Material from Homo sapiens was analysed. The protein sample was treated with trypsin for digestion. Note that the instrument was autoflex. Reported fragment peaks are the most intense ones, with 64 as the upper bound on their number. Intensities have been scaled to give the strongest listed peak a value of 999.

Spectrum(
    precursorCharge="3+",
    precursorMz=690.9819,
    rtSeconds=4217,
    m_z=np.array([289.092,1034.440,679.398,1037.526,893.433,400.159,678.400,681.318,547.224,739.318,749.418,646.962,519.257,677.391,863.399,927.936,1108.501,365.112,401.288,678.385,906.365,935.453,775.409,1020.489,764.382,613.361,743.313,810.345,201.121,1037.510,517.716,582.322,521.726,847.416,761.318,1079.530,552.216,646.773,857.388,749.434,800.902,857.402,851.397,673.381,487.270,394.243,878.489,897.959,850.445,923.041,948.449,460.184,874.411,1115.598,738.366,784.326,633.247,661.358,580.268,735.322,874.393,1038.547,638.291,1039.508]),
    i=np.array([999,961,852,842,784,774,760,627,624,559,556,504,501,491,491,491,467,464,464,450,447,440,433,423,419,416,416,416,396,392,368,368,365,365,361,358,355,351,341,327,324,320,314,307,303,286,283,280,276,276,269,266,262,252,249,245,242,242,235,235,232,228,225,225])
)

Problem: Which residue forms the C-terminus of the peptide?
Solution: Arginine, symbol R.

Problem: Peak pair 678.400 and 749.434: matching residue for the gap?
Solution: Here the gap is 71.034, a match for alanine (A) with its residue mass of 71.037.

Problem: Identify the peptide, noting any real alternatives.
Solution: FHDFVDLC(cam)C(cam)QAYNLIR
Match confidence: 99%

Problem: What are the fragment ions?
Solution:
mz,ion
400.16,b3
401.29,y3
517.72,b8++
519.26,y8++
547.22,b4
661.36,y5-NH3
678.40,y5
743.31,b6-H2O
749.43,y6
761.32,b6
874.41,b7
1020.49,y8-NH3
1034.44,b8
1037.53,y8

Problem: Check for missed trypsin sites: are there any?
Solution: There are none.

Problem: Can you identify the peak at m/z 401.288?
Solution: m/z 401.288 represents y3, namely the last 3 residues (LIR), charge 1+.

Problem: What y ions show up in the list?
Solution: y3, y5, y6 and y8.

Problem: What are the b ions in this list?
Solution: b3, b4, b6, b7 and b8.